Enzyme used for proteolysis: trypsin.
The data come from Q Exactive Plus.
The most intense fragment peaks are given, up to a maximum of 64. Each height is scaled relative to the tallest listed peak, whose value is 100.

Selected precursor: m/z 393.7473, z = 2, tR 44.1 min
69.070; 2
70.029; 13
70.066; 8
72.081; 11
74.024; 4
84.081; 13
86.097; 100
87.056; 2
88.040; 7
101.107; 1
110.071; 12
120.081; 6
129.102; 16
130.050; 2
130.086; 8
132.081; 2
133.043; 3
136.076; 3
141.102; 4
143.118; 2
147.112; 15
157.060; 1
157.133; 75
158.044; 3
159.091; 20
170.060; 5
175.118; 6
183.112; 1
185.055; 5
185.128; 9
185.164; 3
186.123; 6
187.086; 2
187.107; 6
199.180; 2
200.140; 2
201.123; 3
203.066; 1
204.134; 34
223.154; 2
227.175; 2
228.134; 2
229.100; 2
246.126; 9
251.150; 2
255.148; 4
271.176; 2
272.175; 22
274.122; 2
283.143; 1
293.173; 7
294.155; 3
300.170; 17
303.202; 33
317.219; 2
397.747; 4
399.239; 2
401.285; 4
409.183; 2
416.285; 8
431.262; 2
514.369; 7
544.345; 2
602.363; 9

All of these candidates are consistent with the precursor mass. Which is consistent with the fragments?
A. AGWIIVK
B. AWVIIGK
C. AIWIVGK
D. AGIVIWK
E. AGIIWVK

Best fit: C

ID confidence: 98%
Explained peaks: 147.112 [y1+], 204.134 [y2+], 303.202 [y3+], 416.285 [y4+], 602.363 [y5+], 185.128 [b2+], 129.102 [y1-H2O+], 130.086 [y1-NH3+], 186.123 [y2-H2O+], 187.107 [y2-NH3+], 293.173 [y5-NH3++], 157.133 [a2+], 272.175 [int. IW-CO], 300.170 [int. IW], 399.239 [int. WIV], 72.081 [V immonium], 84.081 [K-NH3 immonium], 86.097 [L/I immonium], 101.107 [K immonium], 159.091 [W immonium]